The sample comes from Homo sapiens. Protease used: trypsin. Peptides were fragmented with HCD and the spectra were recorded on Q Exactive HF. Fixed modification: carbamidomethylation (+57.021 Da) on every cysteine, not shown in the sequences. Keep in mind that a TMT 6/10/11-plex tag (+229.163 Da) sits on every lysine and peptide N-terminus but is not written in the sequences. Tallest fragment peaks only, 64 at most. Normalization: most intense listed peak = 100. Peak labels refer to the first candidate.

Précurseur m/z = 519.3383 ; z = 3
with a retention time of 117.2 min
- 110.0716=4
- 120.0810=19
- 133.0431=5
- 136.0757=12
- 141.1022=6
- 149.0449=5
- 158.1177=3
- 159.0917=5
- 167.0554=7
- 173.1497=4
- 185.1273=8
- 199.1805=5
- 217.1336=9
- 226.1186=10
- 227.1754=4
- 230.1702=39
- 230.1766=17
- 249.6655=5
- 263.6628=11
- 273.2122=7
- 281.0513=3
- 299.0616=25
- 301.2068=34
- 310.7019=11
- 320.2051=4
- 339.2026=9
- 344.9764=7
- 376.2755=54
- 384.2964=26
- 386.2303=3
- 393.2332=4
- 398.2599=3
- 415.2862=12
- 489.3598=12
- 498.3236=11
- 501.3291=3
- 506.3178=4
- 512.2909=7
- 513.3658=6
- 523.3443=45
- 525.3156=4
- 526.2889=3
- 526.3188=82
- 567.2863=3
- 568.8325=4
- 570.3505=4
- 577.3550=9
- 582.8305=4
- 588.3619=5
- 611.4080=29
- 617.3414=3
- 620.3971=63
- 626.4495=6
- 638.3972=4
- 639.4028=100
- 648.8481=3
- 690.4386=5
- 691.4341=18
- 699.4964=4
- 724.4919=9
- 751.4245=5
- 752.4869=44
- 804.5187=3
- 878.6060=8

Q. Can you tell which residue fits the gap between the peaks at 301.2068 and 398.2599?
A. For a gap of 97.0531, the match is proline (P), with residue mass 97.0528.

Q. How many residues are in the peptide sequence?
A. Its length is 10 residues.

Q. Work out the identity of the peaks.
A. [(376.2755, "y1"), (523.3443, "y2"), (620.3971, "y3"), (310.7019, "y3++"), (691.4341, "y4"), (804.5187, "y5"), (301.2068, "b1"), (398.2599, "b2"), (526.3188, "b3"), (639.4028, "b4"), (752.4869, "b5"), (506.3178, "y2-NH3"), (273.2122, "a1"), (498.3236, "a3"), (611.4080, "a4"), (724.4919, "a5"), (185.1273, "internal IA"), (199.1805, "internal LL-CO"), (226.1186, "internal PQ"), (227.1754, "internal LL"), (339.2026, "internal PQL"), (120.0810, "Imm-F"), (230.1702, "whole tag")]

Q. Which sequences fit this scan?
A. APQLLIAPFK (99%)

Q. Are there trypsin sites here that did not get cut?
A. Missed sites: 0.

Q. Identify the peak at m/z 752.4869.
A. m/z 752.4869: b5, the first 5 residues (APQLL), charge 1+.